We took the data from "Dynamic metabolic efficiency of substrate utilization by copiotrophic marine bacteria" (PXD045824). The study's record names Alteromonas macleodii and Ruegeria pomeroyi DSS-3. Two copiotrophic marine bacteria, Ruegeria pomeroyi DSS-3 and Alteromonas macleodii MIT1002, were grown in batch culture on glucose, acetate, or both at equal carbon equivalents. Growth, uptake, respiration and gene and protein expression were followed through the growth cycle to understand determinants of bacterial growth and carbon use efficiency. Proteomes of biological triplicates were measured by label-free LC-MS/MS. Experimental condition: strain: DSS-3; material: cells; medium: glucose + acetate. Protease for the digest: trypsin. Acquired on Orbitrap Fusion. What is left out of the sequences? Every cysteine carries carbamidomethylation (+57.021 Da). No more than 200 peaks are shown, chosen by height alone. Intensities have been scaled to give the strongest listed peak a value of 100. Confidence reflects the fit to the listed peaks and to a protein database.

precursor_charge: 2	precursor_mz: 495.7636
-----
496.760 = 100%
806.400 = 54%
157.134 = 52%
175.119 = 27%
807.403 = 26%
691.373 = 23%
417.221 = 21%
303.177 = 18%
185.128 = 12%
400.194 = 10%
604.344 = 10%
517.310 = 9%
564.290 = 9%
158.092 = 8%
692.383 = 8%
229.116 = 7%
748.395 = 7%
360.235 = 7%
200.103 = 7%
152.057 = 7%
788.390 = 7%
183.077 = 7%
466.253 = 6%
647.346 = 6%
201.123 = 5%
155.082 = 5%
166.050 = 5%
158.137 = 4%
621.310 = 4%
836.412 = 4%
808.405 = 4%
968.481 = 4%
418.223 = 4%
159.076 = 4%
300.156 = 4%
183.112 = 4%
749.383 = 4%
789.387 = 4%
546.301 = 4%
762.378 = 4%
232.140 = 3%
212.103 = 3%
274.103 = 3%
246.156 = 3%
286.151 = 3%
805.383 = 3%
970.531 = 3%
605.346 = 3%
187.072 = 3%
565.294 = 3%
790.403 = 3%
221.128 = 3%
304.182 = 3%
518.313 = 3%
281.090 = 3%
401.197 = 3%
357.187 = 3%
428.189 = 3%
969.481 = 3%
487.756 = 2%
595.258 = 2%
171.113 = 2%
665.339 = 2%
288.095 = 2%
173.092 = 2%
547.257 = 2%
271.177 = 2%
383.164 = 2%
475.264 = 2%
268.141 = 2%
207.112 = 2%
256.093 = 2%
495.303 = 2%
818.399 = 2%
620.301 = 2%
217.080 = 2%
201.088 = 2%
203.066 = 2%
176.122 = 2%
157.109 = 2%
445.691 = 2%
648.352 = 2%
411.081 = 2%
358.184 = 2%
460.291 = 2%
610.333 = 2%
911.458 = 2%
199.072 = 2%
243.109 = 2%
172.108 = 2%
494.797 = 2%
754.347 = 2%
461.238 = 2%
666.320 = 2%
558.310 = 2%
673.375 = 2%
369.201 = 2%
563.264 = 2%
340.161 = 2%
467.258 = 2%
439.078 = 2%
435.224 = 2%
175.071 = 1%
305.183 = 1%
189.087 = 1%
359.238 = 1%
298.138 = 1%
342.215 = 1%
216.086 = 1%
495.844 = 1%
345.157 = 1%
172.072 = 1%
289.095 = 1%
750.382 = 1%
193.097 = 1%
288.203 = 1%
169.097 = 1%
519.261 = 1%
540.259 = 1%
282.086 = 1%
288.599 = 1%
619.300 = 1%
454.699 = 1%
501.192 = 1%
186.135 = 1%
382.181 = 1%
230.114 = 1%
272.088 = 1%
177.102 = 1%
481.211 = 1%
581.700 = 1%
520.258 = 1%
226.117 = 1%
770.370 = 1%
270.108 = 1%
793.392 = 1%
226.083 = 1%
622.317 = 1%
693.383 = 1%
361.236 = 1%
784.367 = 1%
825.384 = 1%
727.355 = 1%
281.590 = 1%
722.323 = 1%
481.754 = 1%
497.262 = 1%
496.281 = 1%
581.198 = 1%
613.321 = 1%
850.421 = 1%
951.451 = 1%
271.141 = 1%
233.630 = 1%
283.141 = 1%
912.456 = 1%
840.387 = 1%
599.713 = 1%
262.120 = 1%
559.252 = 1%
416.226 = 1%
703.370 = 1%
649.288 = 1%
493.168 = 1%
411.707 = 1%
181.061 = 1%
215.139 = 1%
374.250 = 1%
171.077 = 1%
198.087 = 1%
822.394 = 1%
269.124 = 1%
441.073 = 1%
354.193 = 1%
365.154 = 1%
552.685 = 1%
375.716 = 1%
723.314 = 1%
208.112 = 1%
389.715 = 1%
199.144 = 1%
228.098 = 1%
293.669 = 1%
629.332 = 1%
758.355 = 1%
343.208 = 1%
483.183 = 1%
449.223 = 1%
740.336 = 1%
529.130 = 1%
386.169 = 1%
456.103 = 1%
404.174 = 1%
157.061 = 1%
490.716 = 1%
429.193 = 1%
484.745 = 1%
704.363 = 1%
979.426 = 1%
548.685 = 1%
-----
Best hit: AIDSSGTALR (99%)
Calculated mass: 989.5142 Da
Explained intensity: 40%
Backbone bonds with an ion: 8 of 9
From protein: DUF2059 domain-containing protein (SPO1992, Q5LRX8)
Position in protein: 160-169
Protein's organism: Ruegeria pomeroyi
Observed mass: 989.513 Da
Stretches of unproven order: A1-I2
Annotation:
806.40 → y8
157.13 → a2
175.12 → y1
807.40 → y8 M+1
691.37 → y7
185.13 → b2
604.34 → y6
517.31 → y5
158.09 → y1-NH3
692.38 → y7 M+1
229.12 → int. ID
788.39 → y8-H2O
201.12 → int. ID-CO
155.08 → int. TA-H2O
158.14 → a2 M+1
808.41 → y8 M+2
159.08 → int. GT
300.16 → b3
789.39 → y8-H2O M+1
212.10 → int. GTA-H2O
605.35 → y6 M+1
518.31 → y5 M+1
173.09 → int. TA
271.18 → y2-NH3
203.07 → int. DS
176.12 → y1 M+1
157.11 → y1-H2O
460.29 → y4
175.07 → int. SS
359.24 → y3
342.22 → y3-NH3
288.20 → y2
230.11 → int. GTA
693.38 → y7 M+2
293.67 → y6-H2O²⁺
157.06 → int. SS-H2O